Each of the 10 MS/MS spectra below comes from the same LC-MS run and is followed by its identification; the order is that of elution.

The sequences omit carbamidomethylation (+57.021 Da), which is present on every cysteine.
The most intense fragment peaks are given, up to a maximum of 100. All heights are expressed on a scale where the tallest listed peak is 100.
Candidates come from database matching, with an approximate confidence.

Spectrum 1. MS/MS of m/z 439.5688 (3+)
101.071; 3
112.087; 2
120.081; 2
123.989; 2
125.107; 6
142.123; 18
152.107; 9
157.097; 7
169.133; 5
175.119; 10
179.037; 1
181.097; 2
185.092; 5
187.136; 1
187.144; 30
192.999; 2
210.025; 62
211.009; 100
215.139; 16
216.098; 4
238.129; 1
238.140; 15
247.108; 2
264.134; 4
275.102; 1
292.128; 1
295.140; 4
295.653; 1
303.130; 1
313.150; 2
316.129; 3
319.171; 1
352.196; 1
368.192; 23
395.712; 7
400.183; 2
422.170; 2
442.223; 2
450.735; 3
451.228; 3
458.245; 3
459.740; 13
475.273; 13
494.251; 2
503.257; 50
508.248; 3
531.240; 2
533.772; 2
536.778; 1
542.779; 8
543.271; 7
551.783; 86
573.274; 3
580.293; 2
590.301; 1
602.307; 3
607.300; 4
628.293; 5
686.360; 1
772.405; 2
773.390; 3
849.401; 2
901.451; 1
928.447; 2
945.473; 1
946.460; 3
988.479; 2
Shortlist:
- LTPSQSLDGSRR 99%
Calculated mass: 1315.6844 Da
Backbone bonds with an ion: 9 of 11
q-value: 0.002
Termini: one end was not made by the enzyme
Annotated peaks: 551.78 -> y10(2+); 503.26 -> y9(2+); 187.14 -> a2; 368.19 -> y10(3+); 215.14 -> b2; 238.14 -> y4(2+); 475.27 -> y4; 459.74 -> y8(2+); 175.12 -> y1; 542.78 -> y10-H2O(2+); 157.10 -> internal PS-CO; 395.71 -> y7(2+); 543.27 -> y10-NH3(2+); 628.29 -> internal PSQSLD; 185.09 -> internal PS; 295.14 -> internal PSQ-H2O; 216.10 -> internal SQ; 458.25 -> y4-NH3; 602.31 -> y11(2+); 773.39 -> y7-NH3; 450.74 -> y8-H2O(2+); 573.27 -> y5-NH3; 101.07 -> imm Q; 451.23 -> y8-NH3(2+); 494.25 -> y9-H2O(2+); 313.15 -> internal PSQ; 112.09 -> imm R-NH3; 988.48 -> y9-NH3; 400.18 -> internal PSQS; 772.41 -> y7-H2O; 590.30 -> y5; 295.65 -> y5(2+); 901.45 -> y8-NH3; 686.36 -> y6-NH3; 303.13 -> internal SQS; 352.20 -> y6(2+)

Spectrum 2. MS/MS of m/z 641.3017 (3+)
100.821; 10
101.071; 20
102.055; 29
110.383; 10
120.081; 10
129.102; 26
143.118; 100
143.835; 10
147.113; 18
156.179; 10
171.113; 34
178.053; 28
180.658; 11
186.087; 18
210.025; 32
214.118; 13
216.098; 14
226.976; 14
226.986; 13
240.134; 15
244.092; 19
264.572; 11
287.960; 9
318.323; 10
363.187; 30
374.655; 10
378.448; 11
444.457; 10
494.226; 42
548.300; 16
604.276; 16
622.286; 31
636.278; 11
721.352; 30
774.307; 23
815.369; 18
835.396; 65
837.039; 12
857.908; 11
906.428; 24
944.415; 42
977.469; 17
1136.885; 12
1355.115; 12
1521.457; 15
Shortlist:
- AVEKEEEEAANVQMSEK isolated at M+1 99%
Calculated mass: 1919.8782 Da
Backbone bonds with an ion: 10 of 16
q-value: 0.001
Annotated peaks: 143.12 -> a2; 835.40 -> y7; 944.42 -> b8; 494.23 -> y4; 171.11 -> b2; 622.29 -> y5; 363.19 -> y3; 721.35 -> y6; 102.06 -> imm E; 129.10 -> y1-H2O; 906.43 -> y8; 101.07 -> imm Q; 147.11 -> y1; 815.37 -> b7; 186.09 -> internal AN; 977.47 -> y9; 604.28 -> y5-H2O; 214.12 -> internal NV

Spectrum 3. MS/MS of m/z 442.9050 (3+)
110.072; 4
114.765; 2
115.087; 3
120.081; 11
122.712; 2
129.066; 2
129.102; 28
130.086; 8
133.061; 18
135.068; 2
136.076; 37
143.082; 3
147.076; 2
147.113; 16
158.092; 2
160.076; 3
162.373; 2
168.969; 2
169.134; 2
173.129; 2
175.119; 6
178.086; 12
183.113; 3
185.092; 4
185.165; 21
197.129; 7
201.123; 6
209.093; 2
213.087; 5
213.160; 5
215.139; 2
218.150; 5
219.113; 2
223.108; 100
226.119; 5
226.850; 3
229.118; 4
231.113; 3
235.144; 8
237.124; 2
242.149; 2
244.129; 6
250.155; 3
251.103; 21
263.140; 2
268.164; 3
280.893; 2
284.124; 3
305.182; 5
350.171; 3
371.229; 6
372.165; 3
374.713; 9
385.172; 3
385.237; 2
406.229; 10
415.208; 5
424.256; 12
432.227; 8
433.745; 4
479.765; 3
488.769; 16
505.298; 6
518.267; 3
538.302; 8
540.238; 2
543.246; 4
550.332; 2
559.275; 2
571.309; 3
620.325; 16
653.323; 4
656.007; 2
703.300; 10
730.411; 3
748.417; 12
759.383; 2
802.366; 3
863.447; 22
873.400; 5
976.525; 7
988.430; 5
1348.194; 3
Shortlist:
- SYVLDKDVTSAK isolated at M+1 99%
Calculated mass: 1324.6874 Da
Backbone bonds with an ion: 10 of 11
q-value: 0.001
Annotated peaks: 223.11 -> a2; 136.08 -> imm Y; 129.10 -> y1-H2O; 863.45 -> y8; 251.10 -> b2; 185.17 -> internal VL-CO; 147.11 -> y1; 620.33 -> y6; 488.77 -> y9(2+); 748.42 -> y7; 406.23 -> y4; 374.71 -> y7(2+); 432.23 -> y8(2+); 538.30 -> y10(2+); 235.14 -> internal YV-CO; 130.09 -> y1-NH3; 976.53 -> y9; 244.13 -> internal DK; 505.30 -> y5; 201.12 -> y2-NH3; 218.15 -> y2; 305.18 -> y3; 213.16 -> internal VL; 229.12 -> internal LD; 479.77 -> y9-H2O(2+); 350.17 -> b3; 730.41 -> y7-H2O; 263.14 -> internal YV

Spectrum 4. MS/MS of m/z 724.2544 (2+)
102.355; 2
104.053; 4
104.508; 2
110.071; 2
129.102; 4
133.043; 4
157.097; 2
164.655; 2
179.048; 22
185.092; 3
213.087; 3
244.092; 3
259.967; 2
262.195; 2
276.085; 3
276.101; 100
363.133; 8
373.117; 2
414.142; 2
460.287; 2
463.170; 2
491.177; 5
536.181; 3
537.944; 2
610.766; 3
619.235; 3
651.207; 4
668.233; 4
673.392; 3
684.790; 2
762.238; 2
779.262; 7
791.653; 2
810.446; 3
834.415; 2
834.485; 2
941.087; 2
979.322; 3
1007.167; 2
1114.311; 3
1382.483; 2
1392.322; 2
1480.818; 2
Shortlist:
- CPDYDQMSSSPC isolated at M+1 99%
Calculated mass: 1445.4898 Da
Backbone bonds with an ion: 7 of 11
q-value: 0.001
Source protein: Voltage-dependent calcium channel gamma-5 subunit (A0A4X1STE9)
Annotated peaks: 276.10 -> y2; 179.05 -> y1; 363.13 -> y3; 779.26 -> b6; 491.18 -> internal PDYD; 104.05 -> imm M; 133.04 -> a1; 668.23 -> y6; 651.21 -> b5; 536.18 -> b4; 185.09 -> internal SP; 619.24 -> internal PDYDQ; 213.09 -> internal PD; 244.09 -> internal DQ; 979.32 -> b8-H2O; 373.12 -> b3; 157.10 -> internal SP-CO; 762.24 -> b6-NH3

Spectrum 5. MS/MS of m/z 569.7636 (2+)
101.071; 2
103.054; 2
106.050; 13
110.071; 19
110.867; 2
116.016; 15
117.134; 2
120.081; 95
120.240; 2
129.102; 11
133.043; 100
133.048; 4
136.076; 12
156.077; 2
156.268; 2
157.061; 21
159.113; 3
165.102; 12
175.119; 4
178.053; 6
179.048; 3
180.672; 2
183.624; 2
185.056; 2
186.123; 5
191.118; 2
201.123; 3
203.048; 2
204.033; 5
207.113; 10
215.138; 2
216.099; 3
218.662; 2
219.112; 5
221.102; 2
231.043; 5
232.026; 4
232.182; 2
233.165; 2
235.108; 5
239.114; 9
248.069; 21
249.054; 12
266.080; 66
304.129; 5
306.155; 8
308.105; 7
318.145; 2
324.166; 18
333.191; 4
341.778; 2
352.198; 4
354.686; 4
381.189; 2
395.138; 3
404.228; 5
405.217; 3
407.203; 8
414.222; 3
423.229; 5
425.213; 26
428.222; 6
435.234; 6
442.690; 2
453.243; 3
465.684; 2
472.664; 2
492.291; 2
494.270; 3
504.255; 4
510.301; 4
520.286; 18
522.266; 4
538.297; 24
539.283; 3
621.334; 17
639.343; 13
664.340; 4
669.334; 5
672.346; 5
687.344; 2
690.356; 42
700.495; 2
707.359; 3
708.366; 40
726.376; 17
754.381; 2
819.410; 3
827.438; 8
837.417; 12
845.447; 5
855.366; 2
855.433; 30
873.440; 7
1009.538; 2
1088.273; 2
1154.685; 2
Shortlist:
- SVHTLTSFCS 99%
Calculated mass: 1137.5125 Da
Backbone bonds with an ion: 7 of 9
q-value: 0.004
Termini: one end was not made by the enzyme
Annotated peaks: 133.04 -> imm C(cam); 120.08 -> imm F; 266.08 -> y2; 708.37 -> b7-H2O; 855.43 -> b8-H2O; 425.21 -> b4; 538.30 -> b5; 248.07 -> y2-H2O; 110.07 -> imm H; 520.29 -> b5-H2O; 324.17 -> b3; 621.33 -> b6-H2O; 726.38 -> b7; 639.34 -> b6; 106.05 -> y1; 207.11 -> internal SF-CO; 239.11 -> internal HT; 306.16 -> b3-H2O; 407.20 -> b4-H2O; 308.11 -> internal FC; 873.44 -> b8; 428.22 -> b8-H2O(2+); 235.11 -> internal SF; 845.45 -> a8; 354.69 -> b7-H2O(2+); 510.30 -> a5; 352.20 -> internal HTL; 395.14 -> y3-H2O; 159.11 -> a2; 453.24 -> internal HTLT; 221.10 -> internal HT-H2O; 215.14 -> internal TL

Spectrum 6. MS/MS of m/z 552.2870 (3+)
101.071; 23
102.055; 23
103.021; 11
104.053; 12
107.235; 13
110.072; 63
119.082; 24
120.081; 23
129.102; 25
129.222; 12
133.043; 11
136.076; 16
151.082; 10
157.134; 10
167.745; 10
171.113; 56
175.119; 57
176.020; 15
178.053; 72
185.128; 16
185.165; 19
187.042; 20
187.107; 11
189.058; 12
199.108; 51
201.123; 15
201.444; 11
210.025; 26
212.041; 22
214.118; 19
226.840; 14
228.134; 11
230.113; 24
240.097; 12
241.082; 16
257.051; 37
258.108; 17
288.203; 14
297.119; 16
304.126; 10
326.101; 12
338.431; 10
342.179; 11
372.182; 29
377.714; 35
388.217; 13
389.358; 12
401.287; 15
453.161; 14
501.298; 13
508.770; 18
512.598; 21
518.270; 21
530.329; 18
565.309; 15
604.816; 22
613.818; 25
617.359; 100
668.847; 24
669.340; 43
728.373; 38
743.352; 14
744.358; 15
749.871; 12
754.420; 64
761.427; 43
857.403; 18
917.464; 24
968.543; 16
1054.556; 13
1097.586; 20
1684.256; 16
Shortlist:
- TPTQEETLHSEILR isolated at M+1 99%
Calculated mass: 1652.8370 Da
Backbone bonds with an ion: 11 of 13
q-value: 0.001
Annotated peaks: 617.36 -> y5; 754.42 -> y6; 110.07 -> imm H; 175.12 -> y1; 171.11 -> a2; 199.11 -> b2; 669.34 -> y11-NH3(2+); 728.37 -> y12(2+); 377.71 -> y6(2+); 613.82 -> y10(2+); 230.11 -> internal TQ; 668.85 -> y11-H2O(2+); 102.06 -> imm E; 101.07 -> imm Q; 604.82 -> y10-H2O(2+); 518.27 -> y13(3+); 1097.59 -> y9; 530.33 -> y4; 258.11 -> internal QE; 968.54 -> y8; 401.29 -> y3; 288.20 -> y2; 240.10 -> internal QE-H2O

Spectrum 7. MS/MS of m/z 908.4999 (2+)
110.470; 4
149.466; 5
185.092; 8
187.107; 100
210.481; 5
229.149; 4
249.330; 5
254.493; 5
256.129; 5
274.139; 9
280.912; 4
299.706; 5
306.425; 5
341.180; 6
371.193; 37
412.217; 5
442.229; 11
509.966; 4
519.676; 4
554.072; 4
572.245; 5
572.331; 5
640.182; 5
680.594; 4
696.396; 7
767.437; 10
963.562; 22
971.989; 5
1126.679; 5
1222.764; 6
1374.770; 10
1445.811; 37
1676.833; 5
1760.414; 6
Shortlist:
- KPAAGLSAAPVPTAAAAPSPA 90%
Calculated mass: 1814.9890 Da
Backbone bonds with an ion: 6 of 20
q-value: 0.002
Source protein: Reticulon (RTN4, A0A8D1UIZ3)
Termini: one end was not made by the enzyme
Annotated peaks: 187.11 -> y2; 371.19 -> y4; 1445.81 -> b17; 963.56 -> b11; 442.23 -> y5; 767.44 -> b9; 1374.77 -> b16; 274.14 -> y3; 185.09 -> internal PS; 341.18 -> internal PTAA; 412.22 -> internal PTAAA; 572.33 -> b13-H2O(2+); 256.13 -> y3-H2O

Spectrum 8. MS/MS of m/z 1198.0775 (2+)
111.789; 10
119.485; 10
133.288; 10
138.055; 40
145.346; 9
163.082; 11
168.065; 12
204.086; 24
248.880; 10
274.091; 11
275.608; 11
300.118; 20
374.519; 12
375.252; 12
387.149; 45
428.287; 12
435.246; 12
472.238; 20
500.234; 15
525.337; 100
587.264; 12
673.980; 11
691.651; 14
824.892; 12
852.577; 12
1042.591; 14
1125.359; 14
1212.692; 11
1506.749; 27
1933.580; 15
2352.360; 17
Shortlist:
- SPSDISSDVSIQM(ox)TQNYPPAIK isolated at M+1 90%
Calculated mass: 2393.1421 Da
Backbone bonds with an ion: 6 of 21
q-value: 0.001
Annotated peaks: 525.34 -> y5; 387.15 -> b4; 1506.75 -> y13; 300.12 -> internal PSD; 472.24 -> a5; 500.23 -> b5; 428.29 -> y4; 587.26 -> b6

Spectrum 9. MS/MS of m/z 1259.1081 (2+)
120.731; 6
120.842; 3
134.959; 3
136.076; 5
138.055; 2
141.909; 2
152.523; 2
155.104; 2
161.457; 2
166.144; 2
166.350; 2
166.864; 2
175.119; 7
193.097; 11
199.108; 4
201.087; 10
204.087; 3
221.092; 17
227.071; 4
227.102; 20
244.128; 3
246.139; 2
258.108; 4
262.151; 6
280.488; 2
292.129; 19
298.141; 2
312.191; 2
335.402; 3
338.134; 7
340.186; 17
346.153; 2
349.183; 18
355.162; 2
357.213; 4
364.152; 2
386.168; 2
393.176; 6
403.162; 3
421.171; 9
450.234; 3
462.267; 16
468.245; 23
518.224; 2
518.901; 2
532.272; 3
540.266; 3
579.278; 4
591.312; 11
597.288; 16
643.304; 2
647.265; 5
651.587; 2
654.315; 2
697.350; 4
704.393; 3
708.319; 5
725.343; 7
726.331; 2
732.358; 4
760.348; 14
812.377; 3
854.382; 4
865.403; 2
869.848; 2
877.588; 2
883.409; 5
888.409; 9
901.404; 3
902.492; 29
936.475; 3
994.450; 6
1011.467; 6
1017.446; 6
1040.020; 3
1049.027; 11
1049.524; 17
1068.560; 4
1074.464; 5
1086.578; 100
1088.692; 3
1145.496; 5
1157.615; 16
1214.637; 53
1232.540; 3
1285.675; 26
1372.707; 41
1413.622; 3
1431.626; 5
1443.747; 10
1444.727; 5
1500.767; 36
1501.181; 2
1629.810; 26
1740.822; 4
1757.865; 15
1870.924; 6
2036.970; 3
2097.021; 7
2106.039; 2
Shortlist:
- GYAEPELQEGASAGAPSPTLELSSR 99%
Calculated mass: 2516.2031 Da
Backbone bonds with an ion: 21 of 24
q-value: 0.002
Termini: one end was not made by the enzyme
Annotated peaks: 1086.58 -> y10; 1214.64 -> y12; 1372.71 -> y14; 1500.77 -> y16; 902.49 -> y8; 1629.81 -> y17; 1285.68 -> y13; 468.25 -> internal PELQ; 227.10 -> internal EP; 292.13 -> b3; 349.18 -> y3; 221.09 -> b2; 340.19 -> internal PEL; 1049.52 -> y21(2+) iso1; 462.27 -> y4; 1157.62 -> y11; 597.29 -> internal PELQE; 1757.87 -> y18; 760.35 -> b7; 591.31 -> y5; 1049.03 -> y21(2+); 193.10 -> a2; 1443.75 -> y15; 201.09 -> internal AE; 421.17 -> b4; 888.41 -> b8; 175.12 -> y1; 262.15 -> y2; 1017.45 -> b9; 393.18 -> a4; 1431.63 -> b15; 647.27 -> b6; 1074.46 -> b10; 136.08 -> imm Y; 732.36 -> a7; 199.11 -> internal PT; 1068.56 -> y10-H2O; 258.11 -> internal QE; 1232.54 -> b12; 1040.02 -> y21-H2O(2+); 403.16 -> b4-H2O; 1413.62 -> b15-H2O; 704.39 -> y6; 298.14 -> internal AEP; 386.17 -> internal QEGA; 312.19 -> internal PTL; 364.15 -> internal YAE; 518.22 -> b5

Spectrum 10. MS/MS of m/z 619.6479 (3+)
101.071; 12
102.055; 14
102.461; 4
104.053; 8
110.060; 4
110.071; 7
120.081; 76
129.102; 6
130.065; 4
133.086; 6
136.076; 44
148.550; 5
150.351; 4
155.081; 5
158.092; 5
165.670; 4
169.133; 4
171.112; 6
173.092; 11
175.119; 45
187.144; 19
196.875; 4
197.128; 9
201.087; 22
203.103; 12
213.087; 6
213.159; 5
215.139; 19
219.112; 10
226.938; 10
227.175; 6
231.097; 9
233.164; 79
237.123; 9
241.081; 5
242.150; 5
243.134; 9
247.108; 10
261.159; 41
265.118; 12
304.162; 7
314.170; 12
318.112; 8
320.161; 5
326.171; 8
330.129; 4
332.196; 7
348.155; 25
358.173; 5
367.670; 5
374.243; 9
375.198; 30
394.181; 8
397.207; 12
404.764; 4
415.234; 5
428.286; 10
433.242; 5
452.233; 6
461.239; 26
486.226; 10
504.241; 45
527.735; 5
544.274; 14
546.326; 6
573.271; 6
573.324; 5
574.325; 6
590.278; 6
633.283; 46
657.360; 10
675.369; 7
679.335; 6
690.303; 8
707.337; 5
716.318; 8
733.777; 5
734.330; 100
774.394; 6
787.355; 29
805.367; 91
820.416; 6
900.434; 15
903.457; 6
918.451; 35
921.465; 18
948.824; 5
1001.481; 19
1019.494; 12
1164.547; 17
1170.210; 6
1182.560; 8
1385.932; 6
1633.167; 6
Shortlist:
- LFAELTYTLATEEAER 99%
Calculated mass: 1855.9204 Da
Backbone bonds with an ion: 14 of 15
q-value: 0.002
Source protein: COP9 signalosome complex subunit 6 (COPS6, A7TX81)
Termini: one end was not made by the enzyme
Annotated peaks: 734.33 -> y6; 805.37 -> y7; 233.16 -> a2; 120.08 -> imm F; 633.28 -> y5; 504.24 -> y4; 175.12 -> y1; 136.08 -> imm Y; 261.16 -> b2; 918.45 -> y8; 375.20 -> y3; 787.36 -> y7-H2O; 461.24 -> b4; 348.16 -> internal FAE; 201.09 -> internal AE; 215.14 -> internal LT; 187.14 -> internal LT-CO; 1001.48 -> y9-H2O; 921.47 -> b8-H2O; 1164.55 -> y10-H2O; 900.43 -> y8-H2O; 102.06 -> imm E; 203.10 -> internal TE-CO; 265.12 -> internal TY; 1019.49 -> y9; 314.17 -> internal AEL; 173.09 -> internal AT; 657.36 -> b6-H2O; 219.11 -> internal FA; 247.11 -> internal TY-H2O; 486.23 -> y4-H2O; 237.12 -> internal TY-CO; 243.13 -> internal EL; 231.10 -> internal TE; 197.13 -> internal LT-H2O; 1182.56 -> y10; 394.18 -> y7-H2O(2+); 716.32 -> y6-H2O; 675.37 -> b6; 332.20 -> b3; 304.16 -> y2; 820.42 -> b7-H2O; 574.33 -> b5; 546.33 -> a5; 213.09 -> internal TE-H2O; 433.24 -> a4; 155.08 -> internal AT-H2O; 358.17 -> y3-NH3; 367.67 -> y6(2+); 158.09 -> y1-NH3; 330.13 -> internal EEA

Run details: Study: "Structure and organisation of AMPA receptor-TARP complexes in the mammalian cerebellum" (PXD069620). Source organism: Sus scrofa domesticus. Sample details: material: cerebellar synaptosome AMPA receptor complexes; treatment: GluA4 nanobody (Nb74) pull-down. Digestion enzyme: trypsin. Data were collected with HCD fragmentation on Q Exactive Plus.